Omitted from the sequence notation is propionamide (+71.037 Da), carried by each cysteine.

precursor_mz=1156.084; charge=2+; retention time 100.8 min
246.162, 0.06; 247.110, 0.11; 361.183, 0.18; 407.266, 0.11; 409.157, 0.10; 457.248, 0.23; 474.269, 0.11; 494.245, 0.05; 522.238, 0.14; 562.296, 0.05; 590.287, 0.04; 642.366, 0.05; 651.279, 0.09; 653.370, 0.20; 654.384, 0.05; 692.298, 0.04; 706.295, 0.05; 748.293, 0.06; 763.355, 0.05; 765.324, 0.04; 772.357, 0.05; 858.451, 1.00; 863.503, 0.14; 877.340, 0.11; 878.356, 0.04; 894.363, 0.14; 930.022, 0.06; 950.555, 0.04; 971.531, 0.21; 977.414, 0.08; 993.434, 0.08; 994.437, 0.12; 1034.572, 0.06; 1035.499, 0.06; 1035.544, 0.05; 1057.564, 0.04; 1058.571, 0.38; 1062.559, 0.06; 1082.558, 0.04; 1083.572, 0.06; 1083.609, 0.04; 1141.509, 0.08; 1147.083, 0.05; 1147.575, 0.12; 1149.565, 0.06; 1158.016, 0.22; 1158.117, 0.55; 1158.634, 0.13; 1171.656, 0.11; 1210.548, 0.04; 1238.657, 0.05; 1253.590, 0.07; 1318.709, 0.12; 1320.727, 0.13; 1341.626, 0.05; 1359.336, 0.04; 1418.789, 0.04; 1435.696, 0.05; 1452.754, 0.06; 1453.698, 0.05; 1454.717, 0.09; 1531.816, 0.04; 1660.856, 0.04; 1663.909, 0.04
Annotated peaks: 361.183 y3, 409.157 b4, 457.248 y4-NH3, 474.269 y4, 494.245 a5, 522.238 b5, 651.279 b6, 748.293 b7-NH3, 765.324 b7, 858.451 y7, 877.340 b8-NH3, 894.363 b8, 971.531 y8, 993.434 b9, 1058.571 y9, 1147.083 precursor-H2O 2+, 1147.575 precursor-NH3 2+, 1171.656 y10, 1253.590 b11, 1318.709 y11, 1435.696 b13-H2O, 1453.698 b13, 1660.856 y14
Proposed sequence: GMYGIENEVFLSLPCILN(+0.98)AR, 0.98
Mods: deamidation on N18 | Matched intensity: 51% | Cleavages seen: 12 of 19 | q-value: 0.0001 | Protein: L-lactate dehydrogenase B chain (LDHB, P07195) | Neutral mass: 2310.153 Da | Order taken from the database: G1-G4, P14-I16, N18-R20

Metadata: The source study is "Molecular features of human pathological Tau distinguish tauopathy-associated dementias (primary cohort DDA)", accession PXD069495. The sample under study is from Homo sapiens. Sample details: material: cerebral cortex; clinical group: chronic traumatic encephalopathy; extract: sarkosyl-insoluble fraction. For digestion, trypsin was used. Source instrument: timsTOF Pro.